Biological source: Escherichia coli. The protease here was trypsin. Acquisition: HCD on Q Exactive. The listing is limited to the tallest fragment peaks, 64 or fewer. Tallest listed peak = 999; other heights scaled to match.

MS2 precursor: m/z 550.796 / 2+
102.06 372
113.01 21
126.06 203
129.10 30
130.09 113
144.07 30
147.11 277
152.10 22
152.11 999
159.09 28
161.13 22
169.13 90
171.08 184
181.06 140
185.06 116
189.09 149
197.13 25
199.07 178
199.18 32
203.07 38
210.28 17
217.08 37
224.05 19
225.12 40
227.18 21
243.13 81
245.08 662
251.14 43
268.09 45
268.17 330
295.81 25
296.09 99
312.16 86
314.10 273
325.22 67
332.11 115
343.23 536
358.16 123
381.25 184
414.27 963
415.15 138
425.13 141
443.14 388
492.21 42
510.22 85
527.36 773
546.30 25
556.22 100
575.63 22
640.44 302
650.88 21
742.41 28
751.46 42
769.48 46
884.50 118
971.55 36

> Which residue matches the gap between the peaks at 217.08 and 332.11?
The peaks are 115.03 apart, matching aspartate (D) with residue mass 115.03.

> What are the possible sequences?
  ESDELIAK[+68.0262]K, 99%

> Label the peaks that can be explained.
y1 at 147.11, y2 at 343.23, y3 at 414.27, y4 at 527.36, y5 at 640.44, y6 at 769.48, y7 at 884.50, y8 at 971.55, b2 at 217.08, b3 at 332.11, y1-H2O at 129.10, y1-NH3 at 130.09, y2-H2O at 325.22, b2-H2O at 199.07, b3-H2O at 314.10, b4-H2O at 443.14, b5-H2O at 556.22, a1 at 102.06, a2 at 189.09, int(SD-H2O) at 185.06, int(LI-CO) at 199.18, int(SD) at 203.07, int(EL-H2O) at 225.12, int(LI) at 227.18, int(EL) at 243.13, int(DE) at 245.08, int(AK[+68.0262]) at 268.17, int(DEL) at 358.16, int(IAK[+68.0262]) at 381.25